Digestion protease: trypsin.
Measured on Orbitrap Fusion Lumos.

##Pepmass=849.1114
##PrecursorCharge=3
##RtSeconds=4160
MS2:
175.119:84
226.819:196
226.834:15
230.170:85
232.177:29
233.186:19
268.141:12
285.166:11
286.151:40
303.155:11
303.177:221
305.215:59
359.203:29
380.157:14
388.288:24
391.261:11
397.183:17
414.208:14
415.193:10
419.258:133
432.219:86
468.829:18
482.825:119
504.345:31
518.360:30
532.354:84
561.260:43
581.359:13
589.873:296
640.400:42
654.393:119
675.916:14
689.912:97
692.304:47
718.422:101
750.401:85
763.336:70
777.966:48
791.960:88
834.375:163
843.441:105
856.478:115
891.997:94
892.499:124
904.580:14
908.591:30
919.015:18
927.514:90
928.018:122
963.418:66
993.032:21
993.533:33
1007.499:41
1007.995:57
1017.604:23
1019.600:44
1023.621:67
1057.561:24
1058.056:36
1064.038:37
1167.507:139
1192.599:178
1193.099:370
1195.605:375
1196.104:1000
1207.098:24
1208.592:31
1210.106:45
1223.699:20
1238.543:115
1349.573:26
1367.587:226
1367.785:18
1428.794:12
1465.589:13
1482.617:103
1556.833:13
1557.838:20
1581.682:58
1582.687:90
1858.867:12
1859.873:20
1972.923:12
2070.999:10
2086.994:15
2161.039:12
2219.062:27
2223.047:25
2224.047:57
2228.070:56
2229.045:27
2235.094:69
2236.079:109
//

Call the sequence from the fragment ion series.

Precursor (3+) at m/z 849.1114: neutral mass 2544.312 Da.

y ladder as read from the C-terminus, with water plus a proton (19.018) as the base:
y1 175.119: +156.101 = R
y2 303.177: +128.058 = Q
y3 432.219: +129.042 = E
y4 561.260: +129.041 = E
y5 692.304: +131.044 = M
y6 763.336: +71.032 = A
y7 834.375: +71.039 = A
y8 963.418: +129.043 = E
y10 1167.507: +204.089 = a mass that would fit F + G
y11 1238.543: +71.036 = A
y12 1367.587: +129.044 = E
y13 1482.617: +115.030 = D
y14 1581.682: +99.065 = V
The last y ion falls 963.64 short of MH+, which corresponds to an open gap

These singly charged ions give only part of the sequence: [963.64 Da]VDEA[204.089 Da]EAAMEEQR.

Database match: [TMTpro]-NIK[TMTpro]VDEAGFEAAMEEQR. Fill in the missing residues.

- [TMTpro]-NIK[TMTpro]: calculated 963.636, observed 963.64
- GF: calculated 204.090, observed 204.089
Total: 2544.314 Da calculated, 2544.312 Da from the precursor.

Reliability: very strong
Peak assignments:
y1+: 175.119
y2-H2O+: 285.166
y2-NH3+: 286.151
y2+: 303.177
tag ion: 305.215
a1+: 391.261
y3-H2O+: 414.208
y3-NH3+: 415.193
b1+: 419.258
y3+: 432.219
b3++: 482.825
a2+: 504.345
b4++: 532.354
y4+: 561.260
b5-NH3++: 581.359
b5++: 589.873
b6++: 654.393
b7++: 689.912
y5+: 692.304
b8++: 718.422
y6+: 763.336
b9++: 791.960
y7+: 834.375
prec-NH3+++: 843.441
b10++: 856.478
b11++: 891.997
b11++ 13C: 892.499
b12++: 927.514
b12++ 13C: 928.018
y8+: 963.418
b13++: 993.032
b13++ 13C: 993.533
y15++: 1007.499
y15++ 13C: 1007.995
b14++: 1057.561
b14++ 13C: 1058.056
y16++: 1064.038
y10+: 1167.507
y11+: 1238.543
y12-H2O+: 1349.573
y12+: 1367.587
y13-NH3+: 1465.589
y13+: 1482.617
y14+: 1581.682
y14+ 13C: 1582.687